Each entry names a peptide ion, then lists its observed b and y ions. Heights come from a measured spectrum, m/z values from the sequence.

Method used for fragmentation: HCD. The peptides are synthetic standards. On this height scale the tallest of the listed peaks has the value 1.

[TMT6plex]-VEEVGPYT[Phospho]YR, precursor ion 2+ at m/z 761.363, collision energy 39
<pre>
175.1190=0.63 "y1"
329.2386=0.45 "b1"
338.1823=0.61 "y2"
458.2812=0.49 "b2"
587.3238=1.00 "b3"
686.3922=0.44 "b4"
743.4137=0.86 "b5"
840.4664=0.03 "b6"
1003.5298=0.06 "b7"
</pre>

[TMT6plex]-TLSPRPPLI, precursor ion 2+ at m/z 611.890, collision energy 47
<pre>
132.1019=0.01 "y1"
245.1860=0.09 "y2"
331.2179=0.37 "b1"
342.2387=0.31 "y3"
392.7476=0.10 "b5^2"
439.2915=1.00 "y4"
441.2740=0.01 "b6^2"
444.3019=0.38 "b2"
531.3340=0.74 "b3"
595.3926=0.02 "y5"
692.4454=0.10 "y6"
779.4774=0.10 "y7"
892.5615=0.06 "y8"
</pre>

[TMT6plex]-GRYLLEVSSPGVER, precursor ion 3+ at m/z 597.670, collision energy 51
<pre>
175.1190=1.00 "y1"
222.1500=0.51 "b2^2"
279.1557=0.05 "y5^2"
287.1917=0.09 "b1"
303.6817=0.12 "b3^2"
304.1616=0.11 "y2"
360.2237=0.13 "b4^2"
416.7657=0.12 "b5^2"
443.2928=0.13 "b2"
460.2514=0.26 "y4"
481.2870=0.46 "b6^2"
530.8213=0.08 "b7^2"
557.3042=0.31 "y5"
574.3373=0.08 "b8^2"
606.3561=0.05 "b3"
644.3362=0.12 "y6"
719.4402=0.11 "b4"
731.3682=0.17 "y7"
830.4366=0.11 "y8"
832.5242=0.04 "b5"
959.4792=0.04 "y9"
961.5668=0.11 "b6"
</pre>

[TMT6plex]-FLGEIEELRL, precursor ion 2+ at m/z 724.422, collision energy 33
<pre>
132.1019=0.02 "y1"
288.2030=0.18 "y2"
377.2386=0.48 "b1"
401.2871=1.00 "y3"
490.3227=0.25 "b2"
530.3297=0.29 "y4"
547.3442=0.07 "b3"
658.8742=0.51 "b9^2"
659.3723=0.32 "y5"
676.3867=0.41 "b4"
772.4564=0.21 "y6"
789.4708=0.20 "b5"
901.4989=0.03 "y7"
918.5134=0.33 "b6"
958.5204=0.27 "y8"
1047.5560=0.55 "b7"
1071.6045=0.23 "y9"
1160.6400=0.07 "b8"
</pre>